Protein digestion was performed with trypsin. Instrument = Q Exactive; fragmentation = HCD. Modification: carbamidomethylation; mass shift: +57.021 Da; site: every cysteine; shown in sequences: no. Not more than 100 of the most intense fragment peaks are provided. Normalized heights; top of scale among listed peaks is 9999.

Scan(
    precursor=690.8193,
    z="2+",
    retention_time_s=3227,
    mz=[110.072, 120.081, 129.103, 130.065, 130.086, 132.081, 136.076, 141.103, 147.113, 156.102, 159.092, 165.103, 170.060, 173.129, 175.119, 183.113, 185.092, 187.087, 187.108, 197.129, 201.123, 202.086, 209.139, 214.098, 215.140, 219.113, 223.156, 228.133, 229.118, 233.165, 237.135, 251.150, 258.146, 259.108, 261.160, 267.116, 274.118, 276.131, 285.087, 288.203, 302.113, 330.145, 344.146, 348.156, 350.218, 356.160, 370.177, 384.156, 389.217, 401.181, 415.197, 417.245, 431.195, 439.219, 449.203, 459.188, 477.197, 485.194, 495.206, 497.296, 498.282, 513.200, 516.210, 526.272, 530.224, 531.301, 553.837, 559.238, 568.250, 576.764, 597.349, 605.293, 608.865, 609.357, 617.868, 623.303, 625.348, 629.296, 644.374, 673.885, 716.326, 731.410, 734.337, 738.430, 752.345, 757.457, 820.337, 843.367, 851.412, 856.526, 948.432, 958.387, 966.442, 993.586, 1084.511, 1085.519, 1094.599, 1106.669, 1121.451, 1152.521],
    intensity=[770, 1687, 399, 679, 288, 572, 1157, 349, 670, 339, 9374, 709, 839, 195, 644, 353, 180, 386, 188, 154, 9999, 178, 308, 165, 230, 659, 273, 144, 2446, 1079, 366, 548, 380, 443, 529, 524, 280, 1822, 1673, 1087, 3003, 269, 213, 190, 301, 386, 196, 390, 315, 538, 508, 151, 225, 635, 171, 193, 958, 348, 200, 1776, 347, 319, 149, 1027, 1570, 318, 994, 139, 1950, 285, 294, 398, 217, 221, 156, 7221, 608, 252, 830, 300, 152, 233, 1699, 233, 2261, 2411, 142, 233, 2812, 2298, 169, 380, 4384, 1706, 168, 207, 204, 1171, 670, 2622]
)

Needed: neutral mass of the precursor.
Computed: 1379.624 Da. Method: (m/z − 1.00728) × 2.

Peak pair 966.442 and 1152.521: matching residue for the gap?
Delta = 186.079; match: tryptophan (W) (residue mass 186.079).

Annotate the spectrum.
129.10 → y1-18
130.09 → y1-17
136.08 → immonium Y
147.11 → y1
159.09 → immonium W
185.09 → internal PS
201.12 → a2
229.12 → b2
258.15 → y2-18
274.12 → internal WD-28
302.11 → internal WD
330.15 → internal PSY-18
344.15 → internal DVE
348.16 → internal PSY
401.18 → internal WDV
415.20 → b3
439.22 → y3
477.20 → internal EPSY
530.22 → b4
568.25 → y9-17^2
576.76 → y9^2
605.29 → y5-18
623.30 → y5
629.30 → b5
734.34 → y6-18
752.35 → y6
851.41 → y7
948.43 → y8-18
966.44 → y8
1152.52 → y9

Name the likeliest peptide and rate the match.
DIWDVEPSYEK - 99%
Likely co-fragmented peptide: FQLHVLLNELR/2 at m/z 691.40, with y1 175.12, y2 288.20, b3 389.22, y3 417.25, b5 625.35, y5 644.37, b6 738.43, y6 757.46, y7 856.53, y8 993.59, b9 1094.60, y9 1106.67